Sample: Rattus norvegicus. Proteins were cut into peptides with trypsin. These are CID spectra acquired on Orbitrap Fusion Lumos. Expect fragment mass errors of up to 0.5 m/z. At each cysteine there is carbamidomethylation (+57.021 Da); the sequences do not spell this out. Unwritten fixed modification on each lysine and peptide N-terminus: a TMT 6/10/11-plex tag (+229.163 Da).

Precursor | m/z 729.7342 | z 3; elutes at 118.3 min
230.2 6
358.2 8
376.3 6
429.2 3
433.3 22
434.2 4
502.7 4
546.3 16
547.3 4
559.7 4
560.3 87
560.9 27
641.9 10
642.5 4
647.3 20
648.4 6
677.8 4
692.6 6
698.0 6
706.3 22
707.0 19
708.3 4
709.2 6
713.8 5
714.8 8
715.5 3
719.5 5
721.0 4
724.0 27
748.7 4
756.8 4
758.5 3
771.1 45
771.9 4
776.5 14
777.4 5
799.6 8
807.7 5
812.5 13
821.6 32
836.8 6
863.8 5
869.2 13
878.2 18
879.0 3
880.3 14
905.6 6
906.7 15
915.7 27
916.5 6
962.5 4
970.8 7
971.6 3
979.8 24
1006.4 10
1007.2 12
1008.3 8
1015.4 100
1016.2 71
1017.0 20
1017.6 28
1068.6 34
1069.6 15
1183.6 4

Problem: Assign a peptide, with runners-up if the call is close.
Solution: QASMKDYEETIGK
Confidence in the match: 99%

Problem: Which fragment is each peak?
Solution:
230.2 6 ?
358.2 8 ?
376.3 6 y(1)
429.2 3 b(2)
433.3 22 y(2)
434.2 4 y(2)+i
502.7 4 b(5)²⁺
546.3 16 y(3)
547.3 4 y(3)+i
559.7 4 ?
560.3 87 b(6)²⁺
560.9 27 ?
641.9 10 b(7)²⁺
642.5 4 ?
647.3 20 b(4) or y(4)
648.4 6 ?
677.8 4 ?
692.6 6 ?
698.0 6 ?
706.3 22 b(8)²⁺
707.0 19 ?
708.3 4 ?
709.2 6 ?
713.8 5 ?
714.8 8 ?
715.5 3 ?
719.5 5 ?
721.0 4 ?
724.0 27 parent-H2O³⁺
748.7 4 ?
756.8 4 ?
758.5 3 y(5)-H2O
771.1 45 y(9)²⁺ or b(9)²⁺
771.9 4 ?
776.5 14 y(5)
777.4 5 y(5)+i
799.6 8 ?
807.7 5 ?
812.5 13 b(10)-H2O²⁺
821.6 32 b(10)²⁺
836.8 6 ?
863.8 5 ?
869.2 13 b(11)-H2O²⁺
878.2 18 b(11)²⁺
879.0 3 ?
880.3 14 y(11)²⁺
905.6 6 y(6)
906.7 15 b(12)²⁺ or y(12)-H2O²⁺
915.7 27 y(12)²⁺
916.5 6 ?
962.5 4 ?
970.8 7 ?
971.6 3 ?
979.8 24 ?
1006.4 10 ?
1007.2 12 ?
1008.3 8 ?
1015.4 100 ?
1016.2 71 ?
1017.0 20 ?
1017.6 28 ?
1068.6 34 y(7)
1069.6 15 y(7)+i
1183.6 4 y(8)

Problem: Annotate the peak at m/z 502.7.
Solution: You are looking at b(5)²⁺ at m/z 502.7, which corresponds to the first 5 residues (QASMK), charge 2+.